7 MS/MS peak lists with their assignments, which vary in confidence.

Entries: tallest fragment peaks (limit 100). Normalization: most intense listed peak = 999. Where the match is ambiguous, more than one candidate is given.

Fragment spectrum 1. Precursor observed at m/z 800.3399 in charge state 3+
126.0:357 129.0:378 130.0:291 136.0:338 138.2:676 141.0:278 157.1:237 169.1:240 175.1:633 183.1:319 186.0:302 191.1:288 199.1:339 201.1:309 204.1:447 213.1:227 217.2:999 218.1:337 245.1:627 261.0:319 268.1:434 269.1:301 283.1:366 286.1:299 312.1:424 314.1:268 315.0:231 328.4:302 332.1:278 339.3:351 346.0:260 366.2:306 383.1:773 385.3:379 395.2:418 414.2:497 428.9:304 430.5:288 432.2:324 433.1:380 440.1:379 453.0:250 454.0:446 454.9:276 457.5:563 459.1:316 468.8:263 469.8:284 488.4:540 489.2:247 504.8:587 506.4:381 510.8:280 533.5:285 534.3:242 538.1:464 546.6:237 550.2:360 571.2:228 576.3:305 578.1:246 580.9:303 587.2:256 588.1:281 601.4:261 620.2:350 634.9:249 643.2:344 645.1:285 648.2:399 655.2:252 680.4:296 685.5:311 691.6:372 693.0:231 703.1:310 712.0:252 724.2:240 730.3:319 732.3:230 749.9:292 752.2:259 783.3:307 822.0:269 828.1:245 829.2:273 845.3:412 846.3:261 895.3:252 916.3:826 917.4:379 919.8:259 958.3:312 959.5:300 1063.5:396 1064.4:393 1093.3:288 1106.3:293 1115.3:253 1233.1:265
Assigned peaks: 175.1 = y1, 312.1 = y2, 383.1 = y3, 643.2 = y5, 730.3 = y6, 845.3 = y7, 916.3 = y8, 1063.5 = y9, 712.0 = y12(2+), 245.1 = b2, 332.1 = b3, 314.1 = b3-18, 546.6 = b9(2+) or b10-98(2+), 846.3 = y7 M+1, 917.4 = y8 M+1
Suggested sequence: MLSS(+79.97)SFEDDPFFADSFLAHR, probability 0.50 or MLSSS(+79.97)FEDDPFFADSFLAHR, probability 0.35 or MLS(+79.97)SSFEDDPFFADSFLAHR, probability 0.10

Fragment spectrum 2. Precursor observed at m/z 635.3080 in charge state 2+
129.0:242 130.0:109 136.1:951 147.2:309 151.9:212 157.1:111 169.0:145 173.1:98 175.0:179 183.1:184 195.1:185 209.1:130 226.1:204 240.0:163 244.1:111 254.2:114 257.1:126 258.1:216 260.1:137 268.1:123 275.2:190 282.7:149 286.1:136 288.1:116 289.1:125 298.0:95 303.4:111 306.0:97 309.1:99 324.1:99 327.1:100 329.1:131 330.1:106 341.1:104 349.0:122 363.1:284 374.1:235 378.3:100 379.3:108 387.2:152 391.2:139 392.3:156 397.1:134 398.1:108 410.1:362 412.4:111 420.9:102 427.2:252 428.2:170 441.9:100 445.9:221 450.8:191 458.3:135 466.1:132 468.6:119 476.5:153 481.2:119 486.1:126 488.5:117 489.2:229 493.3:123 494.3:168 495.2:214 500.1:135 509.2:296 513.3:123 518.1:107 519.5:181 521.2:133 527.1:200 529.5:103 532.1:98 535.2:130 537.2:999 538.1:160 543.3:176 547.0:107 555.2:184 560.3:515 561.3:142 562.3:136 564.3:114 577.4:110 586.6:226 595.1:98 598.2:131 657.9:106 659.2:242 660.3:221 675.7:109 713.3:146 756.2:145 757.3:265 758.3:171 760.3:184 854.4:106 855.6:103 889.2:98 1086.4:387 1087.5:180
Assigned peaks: 147.2 = y1, 275.2 = y2, 374.1 = y3, 489.2 = y4, 560.3 = y5, 659.2 = y6, 760.3 = y7, 329.1 = b4, 183.1 = b2-18, 254.2 = b3-18, 513.3 = b6-98, 173.1 = a2, 244.1 = a3, 561.3 = y5 M+1
Suggested sequence: LSAGT(+79.97)TVADVQK, probability 0.85 or LS(+79.97)AGTTVADVQK, probability 0.10

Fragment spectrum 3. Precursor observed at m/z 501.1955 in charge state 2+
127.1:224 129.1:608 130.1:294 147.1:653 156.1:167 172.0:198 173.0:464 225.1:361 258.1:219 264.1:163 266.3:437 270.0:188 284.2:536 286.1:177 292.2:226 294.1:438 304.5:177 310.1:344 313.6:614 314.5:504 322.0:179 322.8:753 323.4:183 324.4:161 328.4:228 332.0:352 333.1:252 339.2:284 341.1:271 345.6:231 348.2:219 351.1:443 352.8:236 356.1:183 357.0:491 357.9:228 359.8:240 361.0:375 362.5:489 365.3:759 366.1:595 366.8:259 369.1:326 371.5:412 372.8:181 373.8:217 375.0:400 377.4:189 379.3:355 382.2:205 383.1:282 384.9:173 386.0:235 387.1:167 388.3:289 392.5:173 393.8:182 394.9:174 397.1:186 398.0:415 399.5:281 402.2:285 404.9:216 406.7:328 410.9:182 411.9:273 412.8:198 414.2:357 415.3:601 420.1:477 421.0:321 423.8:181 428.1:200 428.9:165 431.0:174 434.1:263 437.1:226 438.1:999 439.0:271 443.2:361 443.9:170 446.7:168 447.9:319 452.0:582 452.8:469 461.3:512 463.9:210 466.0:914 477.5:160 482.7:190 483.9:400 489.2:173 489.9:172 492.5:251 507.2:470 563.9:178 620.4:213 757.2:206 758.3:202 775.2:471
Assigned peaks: 147.1 = y1, 284.2 = y2, 341.1 = y3, 438.1 = y4, 415.3 = y7(2+), 173.0 = b2, 397.1 = b4, 129.1 = y1-18, 507.2 = y5-98, 466.0 = b5-98, 757.2 = b8-98, 379.3 = b8-98(2+), 452.0 = parent-98(2+), 439.0 = y4 M+1
Suggested sequence: GDSHS(+79.97)PGHK, probability 0.85 or GDS(+79.97)HSPGHK, probability 0.15

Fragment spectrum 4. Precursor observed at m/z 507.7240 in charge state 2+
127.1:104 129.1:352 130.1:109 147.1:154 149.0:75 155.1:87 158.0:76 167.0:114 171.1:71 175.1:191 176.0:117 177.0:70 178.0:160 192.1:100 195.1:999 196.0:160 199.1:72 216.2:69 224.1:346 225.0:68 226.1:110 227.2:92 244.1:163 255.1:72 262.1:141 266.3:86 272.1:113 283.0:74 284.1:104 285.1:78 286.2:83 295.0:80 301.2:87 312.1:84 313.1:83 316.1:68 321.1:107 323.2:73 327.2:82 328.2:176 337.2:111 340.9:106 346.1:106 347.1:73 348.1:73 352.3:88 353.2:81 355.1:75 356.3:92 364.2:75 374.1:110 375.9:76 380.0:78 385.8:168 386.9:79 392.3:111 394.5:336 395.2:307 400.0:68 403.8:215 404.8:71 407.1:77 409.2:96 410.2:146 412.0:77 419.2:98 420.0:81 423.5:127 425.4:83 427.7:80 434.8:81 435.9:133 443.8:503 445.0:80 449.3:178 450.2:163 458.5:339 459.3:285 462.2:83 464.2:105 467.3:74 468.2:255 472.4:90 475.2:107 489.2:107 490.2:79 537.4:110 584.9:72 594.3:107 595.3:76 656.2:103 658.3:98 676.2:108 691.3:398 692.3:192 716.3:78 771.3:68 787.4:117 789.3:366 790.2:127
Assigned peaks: 147.1 = y1, 284.1 = y2, 468.2 = y4, 692.3 = y6, 789.3 = y7, 395.2 = y7(2+), 443.8 = y8(2+), 472.4 = y9(2+), 226.1 = b3, 323.2 = b4, 380.0 = b5, 594.3 = y6-98, 691.3 = y7-98, 771.3 = y7-18, 449.3 = b6-98, 129.1 = b2 or y1-18, 458.5 = parent-98(2+), 790.2 = y7 M+1
Suggested sequence: AGPPGS(+79.97)PSHK, probability 0.90 or AGPPGSPS(+79.97)HK, probability 0.10

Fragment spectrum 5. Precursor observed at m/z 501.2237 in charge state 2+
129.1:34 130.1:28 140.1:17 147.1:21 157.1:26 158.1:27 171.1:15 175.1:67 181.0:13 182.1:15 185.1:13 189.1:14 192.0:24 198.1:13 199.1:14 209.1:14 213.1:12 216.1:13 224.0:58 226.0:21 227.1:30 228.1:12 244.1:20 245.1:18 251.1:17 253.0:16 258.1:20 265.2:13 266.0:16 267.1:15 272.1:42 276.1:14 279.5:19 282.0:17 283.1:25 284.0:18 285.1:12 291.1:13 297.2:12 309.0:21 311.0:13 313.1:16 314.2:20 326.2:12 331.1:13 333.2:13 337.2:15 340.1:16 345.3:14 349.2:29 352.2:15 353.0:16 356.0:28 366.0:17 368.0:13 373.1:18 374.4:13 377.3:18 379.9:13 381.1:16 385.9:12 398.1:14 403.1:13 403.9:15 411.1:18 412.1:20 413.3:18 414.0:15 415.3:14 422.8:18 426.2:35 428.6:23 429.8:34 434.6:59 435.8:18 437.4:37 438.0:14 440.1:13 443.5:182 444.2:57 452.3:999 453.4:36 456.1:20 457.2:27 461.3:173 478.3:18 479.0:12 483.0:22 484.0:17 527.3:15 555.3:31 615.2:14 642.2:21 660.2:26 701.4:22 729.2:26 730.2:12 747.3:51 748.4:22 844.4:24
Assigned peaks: 175.1 = y1, 444.2 = b4, 157.1 = y1-18, 158.1 = y1-17, 412.1 = y3-17, 747.3 = y7-98, 226.0 = b2-18, 227.1 = b2-17, 426.2 = b4-18, 555.3 = b5-18, 642.2 = b6-98, 729.2 = b7-98, 129.1 = a1, 452.3 = parent-98(2+), 730.2 = b7-98 M+1, 748.4 = y7-98 M+1
Suggested sequence: RSISES(+79.97)SR, probability 0.50 or RSIS(+79.97)ESSR, probability 0.30 or RS(+79.97)ISESSR, probability 0.15

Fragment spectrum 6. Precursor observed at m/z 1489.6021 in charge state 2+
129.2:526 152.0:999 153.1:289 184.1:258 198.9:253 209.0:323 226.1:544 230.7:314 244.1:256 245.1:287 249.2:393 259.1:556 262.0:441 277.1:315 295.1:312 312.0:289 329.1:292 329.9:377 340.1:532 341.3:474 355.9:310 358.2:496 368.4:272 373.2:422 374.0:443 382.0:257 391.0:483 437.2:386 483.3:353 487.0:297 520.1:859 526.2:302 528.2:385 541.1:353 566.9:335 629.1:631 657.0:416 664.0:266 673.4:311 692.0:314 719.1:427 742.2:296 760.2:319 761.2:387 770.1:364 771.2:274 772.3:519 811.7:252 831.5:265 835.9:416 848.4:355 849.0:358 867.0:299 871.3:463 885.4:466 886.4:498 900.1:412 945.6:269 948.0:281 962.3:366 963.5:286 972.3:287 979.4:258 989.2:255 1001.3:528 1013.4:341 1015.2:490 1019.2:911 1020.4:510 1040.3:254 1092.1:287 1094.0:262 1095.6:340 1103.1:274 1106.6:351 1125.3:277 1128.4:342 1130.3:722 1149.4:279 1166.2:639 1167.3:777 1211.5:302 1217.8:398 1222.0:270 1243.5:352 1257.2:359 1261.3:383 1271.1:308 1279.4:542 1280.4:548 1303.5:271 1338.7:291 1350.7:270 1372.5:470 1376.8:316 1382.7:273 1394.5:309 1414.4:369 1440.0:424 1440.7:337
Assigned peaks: 262.0 = y2, 391.0 = y3, 520.1 = y4, 358.2 = b4, 526.2 = b6, 885.4 = b9, 1372.5 = b13, 244.1 = y2-18, 245.1 = y2-17, 962.3 = y8-98, 1019.2 = y9-98, 1279.4 = y11-98, 1394.5 = y12-98, 811.7 = y14-98(2+), 340.1 = b4-18, 437.2 = b5-18, 1440.0 = parent-98(2+), 963.5 = y8-98 M+1, 1020.4 = y9-98 M+1, 1280.4 = y11-98 M+1
Suggested sequence: KGATPAEDDEDKDIDLFGS(+79.97)DEEEEDK isolated at M+1, probability 0.99

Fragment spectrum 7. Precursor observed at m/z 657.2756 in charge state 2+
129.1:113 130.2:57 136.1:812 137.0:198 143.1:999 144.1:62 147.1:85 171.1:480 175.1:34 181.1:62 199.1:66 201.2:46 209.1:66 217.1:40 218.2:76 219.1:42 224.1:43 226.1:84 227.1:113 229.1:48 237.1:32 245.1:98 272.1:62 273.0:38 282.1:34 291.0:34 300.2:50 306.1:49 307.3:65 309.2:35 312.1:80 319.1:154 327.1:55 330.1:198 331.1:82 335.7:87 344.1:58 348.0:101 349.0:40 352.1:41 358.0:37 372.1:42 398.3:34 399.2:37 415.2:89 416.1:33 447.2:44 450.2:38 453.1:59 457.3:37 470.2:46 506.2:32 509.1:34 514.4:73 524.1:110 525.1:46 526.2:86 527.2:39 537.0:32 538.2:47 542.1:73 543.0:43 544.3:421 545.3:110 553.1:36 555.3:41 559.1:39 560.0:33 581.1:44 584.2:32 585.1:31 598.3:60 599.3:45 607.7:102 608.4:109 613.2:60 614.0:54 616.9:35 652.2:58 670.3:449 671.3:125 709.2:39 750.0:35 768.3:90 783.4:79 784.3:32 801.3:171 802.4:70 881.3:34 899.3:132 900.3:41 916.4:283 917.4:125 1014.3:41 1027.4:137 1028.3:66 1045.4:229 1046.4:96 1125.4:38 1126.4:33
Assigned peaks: 147.1 = y1, 218.2 = y2, 319.1 = y3, 447.2 = y4, 544.3 = y5, 768.3 = y7, 899.3 = y8, 171.1 = b2, 300.2 = b3, 415.2 = b4, 129.1 = y1-18, 201.2 = y2-17, 526.2 = y5-18, 670.3 = y7-98, 335.7 = y7-98(2+), 801.3 = y8-98, 881.3 = y8-18, 916.4 = y9-98, 1045.4 = y10-98, 1125.4 = y10-18, 282.1 = b3-18, 143.1 = a2, 272.1 = a3, 608.4 = parent-98(2+), 416.1 = b4 M+1, 545.3 = y5 M+1, 671.3 = y7-98 M+1, 802.4 = y8-98 M+1, 900.3 = y8 M+1, 917.4 = y9-98 M+1, 1046.4 = y10-98 M+1
Suggested sequence: AVEDMGS(+79.97)PQTAK, probability 0.99

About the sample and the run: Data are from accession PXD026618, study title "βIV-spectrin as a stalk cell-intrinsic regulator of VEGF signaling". Species sampled: Mus musculus. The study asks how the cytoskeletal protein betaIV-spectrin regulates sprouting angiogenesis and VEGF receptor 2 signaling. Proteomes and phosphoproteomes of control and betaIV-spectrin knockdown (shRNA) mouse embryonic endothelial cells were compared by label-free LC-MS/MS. The peptides were measured on Orbitrap Fusion Lumos. Expect fragment mass errors of up to 0.5 m/z.